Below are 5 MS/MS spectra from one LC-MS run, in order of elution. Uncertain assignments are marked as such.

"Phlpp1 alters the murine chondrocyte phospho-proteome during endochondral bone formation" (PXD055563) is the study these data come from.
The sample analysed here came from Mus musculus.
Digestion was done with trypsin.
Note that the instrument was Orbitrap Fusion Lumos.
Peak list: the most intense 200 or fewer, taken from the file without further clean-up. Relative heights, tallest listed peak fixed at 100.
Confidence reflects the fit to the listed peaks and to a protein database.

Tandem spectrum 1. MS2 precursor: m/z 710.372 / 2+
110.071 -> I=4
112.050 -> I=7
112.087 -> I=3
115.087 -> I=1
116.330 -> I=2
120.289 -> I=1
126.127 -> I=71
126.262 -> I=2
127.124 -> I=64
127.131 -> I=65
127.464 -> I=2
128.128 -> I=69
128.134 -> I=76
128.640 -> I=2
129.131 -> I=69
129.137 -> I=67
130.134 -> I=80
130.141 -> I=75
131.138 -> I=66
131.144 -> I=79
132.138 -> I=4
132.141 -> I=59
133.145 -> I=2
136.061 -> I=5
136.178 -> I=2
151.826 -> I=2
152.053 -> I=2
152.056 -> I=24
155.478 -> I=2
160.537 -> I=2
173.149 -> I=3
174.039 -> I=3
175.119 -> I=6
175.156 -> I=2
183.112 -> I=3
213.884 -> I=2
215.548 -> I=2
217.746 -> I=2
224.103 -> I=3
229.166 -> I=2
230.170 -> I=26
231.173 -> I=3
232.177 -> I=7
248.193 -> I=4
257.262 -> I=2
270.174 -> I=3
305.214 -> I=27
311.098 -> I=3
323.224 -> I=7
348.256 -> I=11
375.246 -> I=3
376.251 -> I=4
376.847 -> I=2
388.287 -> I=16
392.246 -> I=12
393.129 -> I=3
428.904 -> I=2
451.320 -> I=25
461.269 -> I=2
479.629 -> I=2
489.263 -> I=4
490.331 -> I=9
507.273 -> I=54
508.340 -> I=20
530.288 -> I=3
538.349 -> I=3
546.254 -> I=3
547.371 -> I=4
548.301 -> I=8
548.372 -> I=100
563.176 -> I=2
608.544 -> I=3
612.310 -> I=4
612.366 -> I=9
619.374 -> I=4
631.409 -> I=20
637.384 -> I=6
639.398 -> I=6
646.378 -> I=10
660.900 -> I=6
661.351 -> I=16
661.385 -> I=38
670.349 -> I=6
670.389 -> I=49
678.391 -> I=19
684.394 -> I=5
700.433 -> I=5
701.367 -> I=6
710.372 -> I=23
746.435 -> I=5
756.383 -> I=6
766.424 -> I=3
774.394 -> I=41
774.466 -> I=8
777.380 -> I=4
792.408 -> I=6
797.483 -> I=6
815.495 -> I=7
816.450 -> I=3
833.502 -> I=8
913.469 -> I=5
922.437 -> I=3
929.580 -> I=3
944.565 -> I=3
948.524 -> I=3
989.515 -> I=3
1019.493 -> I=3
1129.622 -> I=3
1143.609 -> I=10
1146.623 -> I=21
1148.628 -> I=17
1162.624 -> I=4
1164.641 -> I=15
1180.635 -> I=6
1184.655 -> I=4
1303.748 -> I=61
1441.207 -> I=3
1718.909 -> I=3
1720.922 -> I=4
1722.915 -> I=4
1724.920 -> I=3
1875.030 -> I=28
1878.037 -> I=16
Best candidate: [TMTpro]-SDPST[Phospho]PK[TMTpro] (prob. 90%)
Calculated mass: 1418.7304 Da; Cleavages seen: 4 of 6; Protein's organism: Mus musculus
Fragment annotation:
126.127	reporter
127.124	reporter
127.131	reporter
128.128	reporter
128.134	reporter
129.131	reporter
129.137	reporter
130.134	reporter
130.141	reporter
131.138	reporter
131.144	reporter
132.138	reporter
132.141	reporter
133.145	reporter
305.214	intact tag
392.246	b1
451.320	y1
489.263	b2-18
507.273	b2
548.372	y2
631.409	y3-98
661.385	precursor-98^2
701.367	precursor-18^2
710.372	precursor^2
774.394	b5-98
815.495	y5-98
913.469	y5

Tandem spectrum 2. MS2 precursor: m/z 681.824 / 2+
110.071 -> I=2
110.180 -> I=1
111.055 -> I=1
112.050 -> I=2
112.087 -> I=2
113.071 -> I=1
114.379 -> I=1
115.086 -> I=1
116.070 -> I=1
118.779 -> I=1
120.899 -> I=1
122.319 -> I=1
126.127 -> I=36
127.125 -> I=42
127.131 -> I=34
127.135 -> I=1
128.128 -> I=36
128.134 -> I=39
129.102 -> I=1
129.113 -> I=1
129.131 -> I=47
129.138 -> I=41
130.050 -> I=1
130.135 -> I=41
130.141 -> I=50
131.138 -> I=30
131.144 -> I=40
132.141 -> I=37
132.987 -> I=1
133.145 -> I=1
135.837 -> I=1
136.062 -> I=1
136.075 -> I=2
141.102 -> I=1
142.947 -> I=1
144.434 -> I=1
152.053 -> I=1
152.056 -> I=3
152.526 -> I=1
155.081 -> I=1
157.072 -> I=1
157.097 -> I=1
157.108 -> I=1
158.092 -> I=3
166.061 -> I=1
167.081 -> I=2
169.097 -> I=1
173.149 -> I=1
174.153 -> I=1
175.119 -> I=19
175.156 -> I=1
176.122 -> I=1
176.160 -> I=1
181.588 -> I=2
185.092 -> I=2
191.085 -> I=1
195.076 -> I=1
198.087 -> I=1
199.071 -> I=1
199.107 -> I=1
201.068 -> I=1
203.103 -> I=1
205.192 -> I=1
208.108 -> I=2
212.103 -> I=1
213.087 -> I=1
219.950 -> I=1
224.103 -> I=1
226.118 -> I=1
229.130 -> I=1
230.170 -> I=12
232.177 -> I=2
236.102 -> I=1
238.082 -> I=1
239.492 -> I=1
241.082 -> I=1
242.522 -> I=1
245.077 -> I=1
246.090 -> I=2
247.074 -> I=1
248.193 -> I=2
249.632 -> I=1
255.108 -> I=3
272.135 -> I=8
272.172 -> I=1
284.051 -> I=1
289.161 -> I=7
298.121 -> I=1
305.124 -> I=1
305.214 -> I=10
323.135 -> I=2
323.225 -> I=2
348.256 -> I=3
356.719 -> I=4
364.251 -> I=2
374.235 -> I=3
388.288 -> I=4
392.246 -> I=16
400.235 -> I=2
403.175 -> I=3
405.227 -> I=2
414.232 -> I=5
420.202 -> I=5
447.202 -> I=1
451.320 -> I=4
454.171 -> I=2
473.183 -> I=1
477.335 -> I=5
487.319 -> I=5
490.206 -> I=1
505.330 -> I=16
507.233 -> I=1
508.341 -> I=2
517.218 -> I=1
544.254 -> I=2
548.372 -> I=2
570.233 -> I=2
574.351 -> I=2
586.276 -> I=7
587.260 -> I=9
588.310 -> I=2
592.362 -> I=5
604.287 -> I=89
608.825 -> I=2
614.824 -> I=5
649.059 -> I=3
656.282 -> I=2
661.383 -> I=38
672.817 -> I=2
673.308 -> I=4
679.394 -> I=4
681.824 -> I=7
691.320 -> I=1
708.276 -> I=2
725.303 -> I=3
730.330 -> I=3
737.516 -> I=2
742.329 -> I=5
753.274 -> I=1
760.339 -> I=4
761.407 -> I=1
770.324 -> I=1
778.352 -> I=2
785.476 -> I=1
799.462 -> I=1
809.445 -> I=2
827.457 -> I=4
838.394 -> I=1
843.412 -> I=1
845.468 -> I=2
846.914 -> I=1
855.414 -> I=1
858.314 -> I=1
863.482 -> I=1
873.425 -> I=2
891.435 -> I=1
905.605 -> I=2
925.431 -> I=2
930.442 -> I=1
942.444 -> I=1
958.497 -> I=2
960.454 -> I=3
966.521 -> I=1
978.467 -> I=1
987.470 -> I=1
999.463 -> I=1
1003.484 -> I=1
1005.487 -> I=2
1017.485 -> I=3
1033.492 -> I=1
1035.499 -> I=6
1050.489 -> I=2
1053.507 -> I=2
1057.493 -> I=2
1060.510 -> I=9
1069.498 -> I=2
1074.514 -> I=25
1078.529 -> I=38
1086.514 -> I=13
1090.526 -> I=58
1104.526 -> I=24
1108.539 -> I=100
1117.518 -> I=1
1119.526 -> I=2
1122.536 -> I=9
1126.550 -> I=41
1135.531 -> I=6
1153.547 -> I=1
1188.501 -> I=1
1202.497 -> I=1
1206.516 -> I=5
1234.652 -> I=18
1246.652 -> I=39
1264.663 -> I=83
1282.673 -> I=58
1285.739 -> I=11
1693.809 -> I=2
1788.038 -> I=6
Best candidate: [TMTpro]-SISS[Phospho]PSMNR (prob. 99%)
Calculated mass: 1361.6335 Da; Cleavages seen: 8 of 8; Protein's organism: Mus musculus
Fragment annotation:
112.087	Imm-R-17
126.127	reporter
127.125	reporter
127.131	reporter
127.135	reporter
128.128	reporter
128.134	reporter
129.113	Imm-R
129.131	reporter
129.138	reporter
130.135	reporter
130.141	reporter
131.138	reporter
131.144	reporter
132.141	reporter
133.145	reporter
157.108	y1-18
158.092	y1-17
175.119	y1
176.122	y1 isotope
272.135	y2-17
289.161	y2
305.214	intact tag
364.251	a1
392.246	b1
403.175	y3-17
420.202	y3
477.335	a2
487.319	b2-18
490.206	y4-17
505.330	b2
507.233	y4
574.351	b3-18
586.276	y5-18
587.260	y5-17
592.362	b3
604.287	y5
661.383	b4-98
672.817	precursor-18^2
673.308	precursor-17^2
681.824	precursor^2
753.274	y6-18
760.339	y7-98
845.468	b6-98
858.314	y7
873.425	y8-98
925.431	b6-18

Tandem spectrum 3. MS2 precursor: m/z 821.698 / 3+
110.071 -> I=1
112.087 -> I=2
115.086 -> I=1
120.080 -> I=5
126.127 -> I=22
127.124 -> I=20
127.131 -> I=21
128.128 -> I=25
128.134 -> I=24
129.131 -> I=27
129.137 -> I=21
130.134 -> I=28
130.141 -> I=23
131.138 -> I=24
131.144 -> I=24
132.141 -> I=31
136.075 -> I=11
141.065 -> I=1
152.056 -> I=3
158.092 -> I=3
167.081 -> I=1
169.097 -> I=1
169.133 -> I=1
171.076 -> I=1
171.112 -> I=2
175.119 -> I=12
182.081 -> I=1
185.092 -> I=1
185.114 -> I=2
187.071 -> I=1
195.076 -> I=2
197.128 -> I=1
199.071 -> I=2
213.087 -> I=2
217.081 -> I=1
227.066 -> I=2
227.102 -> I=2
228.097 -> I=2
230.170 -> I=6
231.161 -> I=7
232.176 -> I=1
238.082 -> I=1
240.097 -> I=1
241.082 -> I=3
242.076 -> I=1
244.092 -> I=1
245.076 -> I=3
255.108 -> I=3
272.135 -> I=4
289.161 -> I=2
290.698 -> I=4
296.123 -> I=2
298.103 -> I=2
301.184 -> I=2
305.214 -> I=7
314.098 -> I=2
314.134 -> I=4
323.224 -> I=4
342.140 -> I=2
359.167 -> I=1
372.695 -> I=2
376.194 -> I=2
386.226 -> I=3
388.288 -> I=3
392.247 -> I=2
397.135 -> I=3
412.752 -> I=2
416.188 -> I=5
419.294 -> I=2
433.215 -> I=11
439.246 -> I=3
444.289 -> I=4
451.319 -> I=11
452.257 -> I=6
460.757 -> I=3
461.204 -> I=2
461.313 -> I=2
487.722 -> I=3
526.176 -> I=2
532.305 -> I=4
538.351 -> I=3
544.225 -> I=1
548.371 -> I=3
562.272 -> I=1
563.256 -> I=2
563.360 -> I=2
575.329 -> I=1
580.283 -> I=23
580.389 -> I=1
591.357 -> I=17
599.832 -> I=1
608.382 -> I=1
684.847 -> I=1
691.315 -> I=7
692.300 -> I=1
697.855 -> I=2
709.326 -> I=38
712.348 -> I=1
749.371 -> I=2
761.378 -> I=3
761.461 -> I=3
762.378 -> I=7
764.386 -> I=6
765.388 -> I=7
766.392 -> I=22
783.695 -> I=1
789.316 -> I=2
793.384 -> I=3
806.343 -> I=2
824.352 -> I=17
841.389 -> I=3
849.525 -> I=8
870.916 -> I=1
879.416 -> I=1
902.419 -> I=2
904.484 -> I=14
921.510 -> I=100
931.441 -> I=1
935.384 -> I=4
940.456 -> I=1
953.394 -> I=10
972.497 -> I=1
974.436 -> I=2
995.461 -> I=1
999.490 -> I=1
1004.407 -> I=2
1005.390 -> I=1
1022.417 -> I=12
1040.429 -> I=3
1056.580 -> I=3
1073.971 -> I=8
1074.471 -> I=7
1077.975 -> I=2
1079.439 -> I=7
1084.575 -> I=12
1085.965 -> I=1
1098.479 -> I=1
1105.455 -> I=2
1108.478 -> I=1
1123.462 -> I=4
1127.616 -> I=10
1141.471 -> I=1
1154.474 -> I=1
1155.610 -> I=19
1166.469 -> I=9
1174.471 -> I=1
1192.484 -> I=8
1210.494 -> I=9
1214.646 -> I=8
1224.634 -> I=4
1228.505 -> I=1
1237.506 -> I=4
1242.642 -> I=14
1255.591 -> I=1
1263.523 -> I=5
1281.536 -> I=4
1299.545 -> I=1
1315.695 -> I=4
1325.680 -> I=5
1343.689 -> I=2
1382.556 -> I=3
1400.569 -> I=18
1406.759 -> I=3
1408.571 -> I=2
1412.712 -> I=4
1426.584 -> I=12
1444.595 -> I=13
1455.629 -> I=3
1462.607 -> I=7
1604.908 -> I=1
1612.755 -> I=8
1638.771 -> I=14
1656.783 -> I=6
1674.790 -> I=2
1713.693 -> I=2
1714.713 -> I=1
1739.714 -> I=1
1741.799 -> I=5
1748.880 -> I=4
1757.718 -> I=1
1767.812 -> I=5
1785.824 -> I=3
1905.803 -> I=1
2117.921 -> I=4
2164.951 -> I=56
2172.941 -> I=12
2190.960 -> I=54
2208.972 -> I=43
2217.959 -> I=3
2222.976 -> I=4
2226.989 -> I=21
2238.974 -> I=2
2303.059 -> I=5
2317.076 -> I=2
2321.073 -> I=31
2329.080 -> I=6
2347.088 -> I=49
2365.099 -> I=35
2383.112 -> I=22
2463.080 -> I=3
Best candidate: [TMTpro]-RFPTDYASTS[Phospho]EDEFGSNR (prob. 90%) / [TMTpro]-RFPTDYAST[Phospho]SEDEFGSNR (prob. 10%)
The site of the modification is ambiguous.
Calculated mass: 2462.0712 Da; Cleavages seen: 15 of 17; Protein's organism: Mus musculus
Fragment annotation for the first candidate:
112.087	Imm-R-17
120.080	Imm-F
126.127	reporter
127.124	reporter
127.131	reporter
128.128	reporter
128.134	reporter
129.131	reporter
129.137	reporter
130.134	reporter
130.141	reporter
131.138	reporter
131.144	reporter
132.141	reporter
136.075	Imm-Y
158.092	y1-17
175.119	y1
199.071	internal TD-18
217.081	internal TD
227.066	internal ED-18
231.161	b1^2
245.076	internal ED
272.135	y2-17
289.161	y2
296.123	internal PTD-18
305.214	intact tag
314.134	internal PTD
359.167	y3-17
376.194	y3
416.188	y4-17
433.215	y4
452.257	b5-18^2
461.204	internal FPTD
461.313	b1
562.272	y5-18
563.256	y5-17
580.283	y5
580.389	a2
591.357	b2-17
608.382	b2
691.315	y6-18
692.300	y6-17
709.326	y6
806.343	y7-18
824.352	y7
904.484	b5-17
921.510	b5
935.384	y8-18
953.394	y8
995.461	b15-98^2
1022.417	y9-98
1056.580	a6
1084.575	b6
1123.462	y10-98
1127.616	a7
1155.610	b7
1210.494	y11-98
1214.646	a8
1224.634	b8-18
1242.642	b8
1281.536	y12-98
1315.695	a9
1325.680	b9-18
1343.689	b9
1412.712	b10-98
1444.595	y13-98
1656.783	b12-98
1757.718	y16-98
1785.824	b13-98
2463.080	precursor

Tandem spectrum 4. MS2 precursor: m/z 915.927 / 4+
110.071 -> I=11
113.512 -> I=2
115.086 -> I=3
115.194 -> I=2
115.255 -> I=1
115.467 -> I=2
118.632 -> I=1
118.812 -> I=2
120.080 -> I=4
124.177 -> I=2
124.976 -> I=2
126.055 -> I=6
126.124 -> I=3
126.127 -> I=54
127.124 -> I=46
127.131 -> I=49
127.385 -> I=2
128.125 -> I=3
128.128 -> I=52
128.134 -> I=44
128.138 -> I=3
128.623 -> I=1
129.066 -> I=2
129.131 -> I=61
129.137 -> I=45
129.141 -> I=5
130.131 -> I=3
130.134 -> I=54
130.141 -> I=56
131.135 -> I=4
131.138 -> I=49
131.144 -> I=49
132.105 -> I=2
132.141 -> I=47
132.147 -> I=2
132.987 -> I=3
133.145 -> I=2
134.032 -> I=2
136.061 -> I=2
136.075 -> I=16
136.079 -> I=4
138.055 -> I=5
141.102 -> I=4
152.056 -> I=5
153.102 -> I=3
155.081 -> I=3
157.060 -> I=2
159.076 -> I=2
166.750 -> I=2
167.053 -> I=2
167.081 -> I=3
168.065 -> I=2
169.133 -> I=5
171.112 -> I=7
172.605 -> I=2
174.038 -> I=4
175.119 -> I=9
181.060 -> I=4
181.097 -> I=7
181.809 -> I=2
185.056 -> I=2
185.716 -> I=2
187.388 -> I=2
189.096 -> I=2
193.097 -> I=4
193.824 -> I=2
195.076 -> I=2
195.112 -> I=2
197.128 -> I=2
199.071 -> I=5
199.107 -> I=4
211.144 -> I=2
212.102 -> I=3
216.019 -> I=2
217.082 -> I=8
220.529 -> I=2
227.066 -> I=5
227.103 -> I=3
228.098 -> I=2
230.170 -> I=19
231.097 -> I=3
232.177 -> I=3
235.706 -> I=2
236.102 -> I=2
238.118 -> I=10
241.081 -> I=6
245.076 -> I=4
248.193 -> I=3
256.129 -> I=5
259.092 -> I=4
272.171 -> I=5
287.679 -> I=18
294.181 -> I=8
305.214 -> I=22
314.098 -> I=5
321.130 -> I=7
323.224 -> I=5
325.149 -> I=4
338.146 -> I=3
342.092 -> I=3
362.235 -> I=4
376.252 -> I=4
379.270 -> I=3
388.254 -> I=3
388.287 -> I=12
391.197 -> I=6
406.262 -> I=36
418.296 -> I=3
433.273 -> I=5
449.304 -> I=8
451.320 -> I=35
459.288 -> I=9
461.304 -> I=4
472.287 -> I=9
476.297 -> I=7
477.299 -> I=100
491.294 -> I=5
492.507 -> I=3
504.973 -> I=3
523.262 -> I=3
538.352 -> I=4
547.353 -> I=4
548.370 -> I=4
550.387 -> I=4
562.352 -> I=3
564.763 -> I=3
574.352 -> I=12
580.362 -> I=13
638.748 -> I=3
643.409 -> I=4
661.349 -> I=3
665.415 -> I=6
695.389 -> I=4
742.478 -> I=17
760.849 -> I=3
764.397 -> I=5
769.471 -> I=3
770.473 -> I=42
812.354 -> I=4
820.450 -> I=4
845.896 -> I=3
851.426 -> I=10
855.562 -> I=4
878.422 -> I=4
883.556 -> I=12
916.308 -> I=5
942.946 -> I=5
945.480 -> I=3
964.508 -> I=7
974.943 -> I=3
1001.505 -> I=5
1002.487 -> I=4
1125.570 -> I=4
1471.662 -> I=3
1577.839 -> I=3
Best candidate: [TMTpro]-TAPPVLPTGYDS[Phospho]EEEEESRPM[Oxidation]SYDEK[TMTpro] (prob. 30%) / [TMTpro]-TAPPVLPTGY[Phospho]DSEEEEESRPM[Oxidation]SYDEK[TMTpro] (prob. 30%) / [TMTpro]-TAPPVLPT[Phospho]GYDSEEEEESRPM[Oxidation]SYDEK[TMTpro] (prob. 25%)
The site of the modification is ambiguous.
Protein's organism: Mus musculus
Fragment annotation for the first candidate:
126.124	reporter
126.127	reporter
127.124	reporter
127.131	reporter
128.125	reporter
128.128	reporter
128.134	reporter
128.138	reporter
129.131	reporter
129.137	reporter
129.141	reporter
130.131	reporter
130.134	reporter
130.141	reporter
131.135	reporter
131.138	reporter
131.144	reporter
132.141	reporter
132.147	reporter
133.145	reporter
136.075	Imm-Y
159.076	internal TG
169.133	internal PV-28
171.112	internal PT-28
181.097	internal PT-18
195.112	internal PP
197.128	internal PV
199.071	internal ES-18
199.107	internal PT
211.144	internal LP
217.082	internal ES
227.066	internal DE-18
231.097	internal EE-28
238.118	internal PTG-18
241.081	internal EE-18
245.076	internal DE
256.129	internal PTG
259.092	internal EE
294.181	internal PPV
305.214	intact tag
406.262	b1
449.304	a2
451.320	y1
459.288	b2-18
477.299	b2
562.352	y2-18
574.352	b3
580.362	y2
695.389	y3
742.478	a5
770.473	b5
845.896	y11^2
855.562	a6
883.556	b6
942.946	y13-64^2
945.480	y5
974.943	y13^2
1125.570	y7-64

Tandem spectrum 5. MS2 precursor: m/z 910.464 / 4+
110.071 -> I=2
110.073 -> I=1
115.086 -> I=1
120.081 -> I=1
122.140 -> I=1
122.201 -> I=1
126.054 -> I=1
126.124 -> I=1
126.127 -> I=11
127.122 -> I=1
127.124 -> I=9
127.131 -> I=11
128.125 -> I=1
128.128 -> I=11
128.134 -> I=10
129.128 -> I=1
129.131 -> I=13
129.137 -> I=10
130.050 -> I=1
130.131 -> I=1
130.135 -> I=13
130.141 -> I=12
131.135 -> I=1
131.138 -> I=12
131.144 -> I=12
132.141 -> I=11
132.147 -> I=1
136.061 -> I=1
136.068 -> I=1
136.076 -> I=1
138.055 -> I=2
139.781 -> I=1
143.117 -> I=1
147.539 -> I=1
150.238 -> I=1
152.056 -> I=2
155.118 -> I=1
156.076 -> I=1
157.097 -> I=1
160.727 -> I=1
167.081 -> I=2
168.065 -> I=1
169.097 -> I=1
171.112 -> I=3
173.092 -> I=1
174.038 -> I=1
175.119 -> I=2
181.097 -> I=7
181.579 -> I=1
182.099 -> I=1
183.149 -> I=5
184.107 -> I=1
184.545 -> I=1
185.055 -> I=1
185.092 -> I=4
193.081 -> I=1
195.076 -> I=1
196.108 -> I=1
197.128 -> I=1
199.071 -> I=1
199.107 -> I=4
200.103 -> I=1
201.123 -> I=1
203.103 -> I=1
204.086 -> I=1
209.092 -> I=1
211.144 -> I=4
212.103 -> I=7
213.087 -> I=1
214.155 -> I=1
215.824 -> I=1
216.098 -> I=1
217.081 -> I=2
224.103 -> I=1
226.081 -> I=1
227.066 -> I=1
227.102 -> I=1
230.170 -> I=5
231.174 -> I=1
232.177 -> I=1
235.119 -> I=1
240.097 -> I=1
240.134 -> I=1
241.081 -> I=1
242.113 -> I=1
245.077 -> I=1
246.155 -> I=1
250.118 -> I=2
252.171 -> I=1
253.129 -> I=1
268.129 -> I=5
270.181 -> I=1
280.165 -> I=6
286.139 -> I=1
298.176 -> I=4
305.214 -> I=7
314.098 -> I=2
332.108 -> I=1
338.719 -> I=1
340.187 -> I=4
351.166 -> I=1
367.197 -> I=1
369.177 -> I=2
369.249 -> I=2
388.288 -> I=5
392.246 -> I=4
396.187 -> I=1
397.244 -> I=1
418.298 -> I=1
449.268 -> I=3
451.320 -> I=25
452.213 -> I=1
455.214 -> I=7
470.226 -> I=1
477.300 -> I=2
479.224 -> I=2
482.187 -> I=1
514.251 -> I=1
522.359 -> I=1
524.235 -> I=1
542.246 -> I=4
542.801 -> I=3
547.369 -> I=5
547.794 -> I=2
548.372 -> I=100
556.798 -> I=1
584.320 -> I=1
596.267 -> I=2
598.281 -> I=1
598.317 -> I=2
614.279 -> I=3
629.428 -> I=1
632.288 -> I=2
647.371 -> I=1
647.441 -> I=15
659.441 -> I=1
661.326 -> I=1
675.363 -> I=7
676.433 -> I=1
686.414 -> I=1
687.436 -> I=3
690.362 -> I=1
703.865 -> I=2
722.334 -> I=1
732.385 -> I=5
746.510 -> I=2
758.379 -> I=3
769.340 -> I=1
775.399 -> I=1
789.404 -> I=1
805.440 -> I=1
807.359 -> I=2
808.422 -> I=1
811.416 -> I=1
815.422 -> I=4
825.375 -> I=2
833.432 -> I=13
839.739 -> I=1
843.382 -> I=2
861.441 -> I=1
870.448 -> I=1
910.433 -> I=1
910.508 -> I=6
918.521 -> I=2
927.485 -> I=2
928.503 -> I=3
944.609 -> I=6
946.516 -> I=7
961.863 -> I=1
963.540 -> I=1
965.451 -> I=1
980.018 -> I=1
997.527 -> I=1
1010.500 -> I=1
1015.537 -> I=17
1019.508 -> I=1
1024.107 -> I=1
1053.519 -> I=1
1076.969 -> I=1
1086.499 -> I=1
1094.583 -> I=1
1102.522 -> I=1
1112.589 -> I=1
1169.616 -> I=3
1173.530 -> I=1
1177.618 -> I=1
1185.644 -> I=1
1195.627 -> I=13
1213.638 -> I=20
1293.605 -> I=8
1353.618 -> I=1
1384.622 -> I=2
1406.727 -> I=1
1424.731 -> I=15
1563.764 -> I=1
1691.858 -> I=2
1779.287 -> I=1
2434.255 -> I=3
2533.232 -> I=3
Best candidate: [TMTpro]-SGPEGTLS[Phospho]PTPNPSTTTGSPLEDSPTVVPK[TMTpro] (prob. 98%)
Calculated mass: 3637.8261 Da; Cleavages seen: 11 of 29; Protein's organism: Mus musculus
Fragment annotation:
126.124	reporter
126.127	reporter
127.122	reporter
127.124	reporter
127.131	reporter
128.125	reporter
128.128	reporter
128.134	reporter
129.128	reporter
129.131	reporter
129.137	reporter
130.131	reporter
130.135	reporter
130.141	reporter
131.135	reporter
131.138	reporter
131.144	reporter
132.141	reporter
132.147	reporter
157.097	internal PS-28
167.081	internal PS-18
171.112	internal PT-28
181.097	internal PT-18
182.099	internal PT-18 isotope
183.149	internal PL-28
184.107	internal PN-28
185.092	internal PS
197.128	internal VP
199.107	internal PT
201.123	internal TV
203.103	internal TT
209.092	internal PE-18
211.144	internal PL
212.103	internal PN
217.081	internal ED-28
224.103	internal GSP-18
227.066	internal ED-18
227.102	internal PE
242.113	internal GSP
245.077	internal ED
268.129	internal PST-18
280.165	internal SPL-18
286.139	internal PST
298.176	internal SPL
305.214	intact tag
314.098	internal EDS-18
332.108	internal EDS
340.187	internal PLE
392.246	b1
396.187	internal PNPS
397.244	internal PTVV
449.268	b2
451.320	y1
455.214	internal PLED
542.246	internal PLEDS
548.372	y2
598.281	internal PNPSTT
629.428	y3-18
647.371	a4
647.441	y3
675.363	b4
732.385	b5
746.510	y4
805.440	a6
815.422	b6-18
833.432	b6
918.521	a7
928.503	b7-18
944.609	y6
946.516	b7
1015.537	b8-98
1112.589	b9-98
1213.638	b10-98
1293.605	b10-18
1424.731	b12-98